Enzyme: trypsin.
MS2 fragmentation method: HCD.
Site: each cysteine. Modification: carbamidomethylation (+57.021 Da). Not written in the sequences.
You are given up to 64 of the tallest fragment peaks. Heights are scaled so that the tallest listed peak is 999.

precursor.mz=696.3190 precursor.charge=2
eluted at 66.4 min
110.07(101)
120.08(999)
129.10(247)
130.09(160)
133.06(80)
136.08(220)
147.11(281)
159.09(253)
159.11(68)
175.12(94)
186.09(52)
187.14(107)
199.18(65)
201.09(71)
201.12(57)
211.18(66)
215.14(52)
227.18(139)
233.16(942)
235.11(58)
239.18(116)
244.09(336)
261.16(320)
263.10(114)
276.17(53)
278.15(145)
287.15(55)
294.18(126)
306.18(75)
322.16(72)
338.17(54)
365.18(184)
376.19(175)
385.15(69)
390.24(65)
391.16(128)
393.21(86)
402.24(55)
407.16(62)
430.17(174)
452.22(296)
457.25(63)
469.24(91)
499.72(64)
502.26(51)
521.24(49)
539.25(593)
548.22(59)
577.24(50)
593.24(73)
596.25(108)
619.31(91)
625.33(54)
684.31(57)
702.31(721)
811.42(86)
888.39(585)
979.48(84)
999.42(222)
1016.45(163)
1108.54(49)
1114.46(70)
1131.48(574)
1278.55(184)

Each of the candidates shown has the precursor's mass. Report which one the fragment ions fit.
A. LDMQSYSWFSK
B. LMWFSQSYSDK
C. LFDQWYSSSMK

Answer: C (LFDQWYSSSMK). b and y ions matched to peaks: 2 for A, 2 for B and 12 for C.

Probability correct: 99%
Assigned peaks: 147.11 -> y1+ | 278.15 -> y2+ | 365.18 -> y3+ | 452.22 -> y4+ | 539.25 -> y5+ | 702.31 -> y6+ | 888.39 -> y7+ | 1016.45 -> y8+ | 1131.48 -> y9+ | 1278.55 -> y10+ | 261.16 -> b2+ | 376.19 -> b3+ | 129.10 -> y1-H2O+ | 130.09 -> y1-NH3+ | 521.24 -> y5-H2O+ | 684.31 -> y6-H2O+ | 999.42 -> y8-NH3+ | 499.72 -> y8-H2O++ | 233.16 -> a2+ | 235.11 -> internal FD-CO | 244.09 -> internal DQ | 263.10 -> internal FD | 391.16 -> internal FDQ | 430.17 -> internal DQW | 577.24 -> internal FDQW | 593.24 -> internal DQWY | 120.08 -> immonium F | 136.08 -> immonium Y | 159.09 -> immonium W